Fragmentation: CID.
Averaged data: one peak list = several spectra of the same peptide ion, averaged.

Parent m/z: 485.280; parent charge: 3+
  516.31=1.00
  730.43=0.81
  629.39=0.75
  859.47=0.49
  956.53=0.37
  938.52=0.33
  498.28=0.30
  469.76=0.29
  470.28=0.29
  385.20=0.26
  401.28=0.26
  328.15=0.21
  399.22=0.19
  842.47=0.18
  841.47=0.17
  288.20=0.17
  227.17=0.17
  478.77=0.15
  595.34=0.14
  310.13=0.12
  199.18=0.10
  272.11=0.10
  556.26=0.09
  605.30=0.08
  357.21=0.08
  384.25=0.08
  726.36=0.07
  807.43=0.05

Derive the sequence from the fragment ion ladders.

The precursor at m/z 485.280, charge 3+, has a neutral mass of 1452.818 Da.

Reading the y ions from the C-terminus, with water plus a proton (19.018) as the start:
y2 288.20: +269.18 = possibly L/I + R
y3 401.28: +113.08 = L/I
y4 516.31: +115.03 = D
y5 629.39: +113.08 = L/I
y6 730.43: +101.04 = T
y7 859.47: +129.04 = E
y8 956.53: +97.06 = P
Remainder from the last y ion to MH+: 497.30 = a stretch of undetermined residues

b ladder, starting at 1.007 for a proton, read from the N-terminus:
b2 227.17: +226.16 = perhaps L/I + L/I
b4 399.22: +172.05 = possibly D + G
b5 498.28: +99.06 = V

Sequence with mass gaps: (226.16 Da)(172.05 Da)VPETLDL(269.18 Da). I and L are not distinguished.

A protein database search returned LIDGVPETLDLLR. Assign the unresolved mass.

- LI: calculated 226.168, observed 226.16
- DG: calculated 172.048, observed 172.05
- LR: calculated 269.185, observed 269.18
Peptide mass: 1452.819 Da (calculated).

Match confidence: confident, 99%
Interpreted peaks: 288.20 y(2), 401.28 y(3), 516.31 y(4), 629.39 y(5), 730.43 y(6), 859.47 y(7), 956.53 y(8), 478.77 y(8)++, 227.17 b(2), 399.22 b(4), 498.28 b(5), 384.25 y(3)-NH3, 357.21 y(6)-NH3++, 841.47 y(7)-H2O, 469.76 y(8)-H2O++, 199.18 a(2), 470.28 a(5), 272.11 int(DGV), 310.13 int(PET-H2O), 328.15 int(PET), 385.20 int(IDGV), 556.26 int(PETLD), 842.47 y(7)-H2O iso1